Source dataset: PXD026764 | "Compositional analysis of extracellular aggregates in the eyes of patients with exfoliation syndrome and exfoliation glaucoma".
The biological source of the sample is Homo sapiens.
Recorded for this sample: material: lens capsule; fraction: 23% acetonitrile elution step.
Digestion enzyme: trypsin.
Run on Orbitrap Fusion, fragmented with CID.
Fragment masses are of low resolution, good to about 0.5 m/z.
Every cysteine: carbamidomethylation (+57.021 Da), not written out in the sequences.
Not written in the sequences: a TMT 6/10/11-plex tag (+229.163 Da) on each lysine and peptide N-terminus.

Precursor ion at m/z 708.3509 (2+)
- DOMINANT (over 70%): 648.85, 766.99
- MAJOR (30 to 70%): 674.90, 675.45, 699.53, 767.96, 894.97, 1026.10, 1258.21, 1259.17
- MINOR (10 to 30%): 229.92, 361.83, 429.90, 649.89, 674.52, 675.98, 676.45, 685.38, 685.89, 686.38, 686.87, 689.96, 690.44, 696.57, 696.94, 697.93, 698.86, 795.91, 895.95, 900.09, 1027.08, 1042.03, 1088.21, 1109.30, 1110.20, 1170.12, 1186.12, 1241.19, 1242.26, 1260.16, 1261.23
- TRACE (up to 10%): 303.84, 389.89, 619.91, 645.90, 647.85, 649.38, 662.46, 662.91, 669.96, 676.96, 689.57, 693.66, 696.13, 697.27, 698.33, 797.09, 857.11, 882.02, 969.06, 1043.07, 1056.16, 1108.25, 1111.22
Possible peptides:
1. CGSDFVFQAR (0.99)
Formula: C59[13C]4H95N16[15N]O18S; Theoretical neutral mass: 1414.6866 Da; Mass error: +0.4 ppm; Bonds covered: 9 of 9; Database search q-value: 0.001; Cleavage: one end was not made by the enzyme; Order not shown by the fragments: none
Peaks accounted for:
* 648.85 = b4
* 766.99 = y6
* 767.96 = y6 isotope
* 894.97 = b6
* 1026.10 = y9
* 795.91 = b5
* 698.86 = prec-H2O 2+
* 1241.19 = b9
* 1042.03 = b7
* 1027.08 = y9 isotope
* 1242.26 = b9 isotope
* 895.95 = b6 isotope
* 361.83 = a1
* 1170.12 = b8
* 1043.07 = b7 isotope
* 797.09 = b5 isotope
* 389.89 = b1
* 969.06 = y8
* 882.02 = y7
* 619.91 = y5